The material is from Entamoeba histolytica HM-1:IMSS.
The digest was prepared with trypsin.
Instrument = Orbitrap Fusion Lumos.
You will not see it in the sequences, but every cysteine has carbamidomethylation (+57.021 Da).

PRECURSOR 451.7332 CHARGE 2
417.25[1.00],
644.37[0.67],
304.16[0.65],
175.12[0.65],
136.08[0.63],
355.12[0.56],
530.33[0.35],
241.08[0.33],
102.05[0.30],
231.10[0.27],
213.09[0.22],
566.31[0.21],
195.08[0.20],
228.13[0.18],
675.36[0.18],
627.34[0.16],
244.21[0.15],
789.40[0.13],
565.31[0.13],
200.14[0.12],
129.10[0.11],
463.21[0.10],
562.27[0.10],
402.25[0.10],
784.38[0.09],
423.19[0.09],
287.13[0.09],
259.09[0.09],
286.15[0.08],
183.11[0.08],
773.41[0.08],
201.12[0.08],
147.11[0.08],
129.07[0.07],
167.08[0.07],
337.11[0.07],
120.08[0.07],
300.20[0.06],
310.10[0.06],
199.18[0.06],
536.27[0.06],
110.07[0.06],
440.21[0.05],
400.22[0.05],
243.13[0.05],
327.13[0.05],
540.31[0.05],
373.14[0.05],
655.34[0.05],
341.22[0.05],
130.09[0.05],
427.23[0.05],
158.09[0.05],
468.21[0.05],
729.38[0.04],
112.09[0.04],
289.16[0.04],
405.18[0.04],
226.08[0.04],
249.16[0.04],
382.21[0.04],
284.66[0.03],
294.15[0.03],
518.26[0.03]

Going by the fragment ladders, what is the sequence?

The precursor has m/z 451.7332 and charge 2+, which gives a neutral mass of 901.452 Da.

Here is the y series, read from the C-terminus and starting from water plus a proton (19.018):
y1 175.12: +156.10 = R
y2 304.16: +129.04 = E
y3 417.25: +113.09 = L/I
y4 530.33: +113.08 = L/I
y5 644.37: +114.04 = N
y6 773.41: +129.04 = E
Delta mass, final y ion to intact peptide (MH+): 129.05 = E

Reading from the N-terminal end, the b series starts at a proton (1.007):
b2 259.09: +258.08 = possibly E + E
b3 373.14: +114.05 = N

Answer: the peptide is EENLLER, with calculated mass 901.451 Da. The ladders do not distinguish L from I.

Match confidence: 0.99
Assignments:
- 175.12: y(1)
- 304.16: y(2)
- 417.25: y(3)
- 530.33: y(4)
- 644.37: y(5)
- 773.41: y(6)
- 259.09: b(2)
- 373.14: b(3)
- 158.09: y(1)-NH3
- 286.15: y(2)-H2O
- 287.13: y(2)-NH3
- 400.22: y(3)-NH3
- 627.34: y(5)-NH3
- 241.08: b(2)-H2O
- 355.12: b(3)-H2O
- 468.21: b(4)-H2O
- 102.05: a(1)
- 231.10: a(2)
- 200.14: internal NL-CO
- 228.13: internal NL
- 243.13: internal LE
- 341.22: internal NLL
- 112.09: imm. R-NH3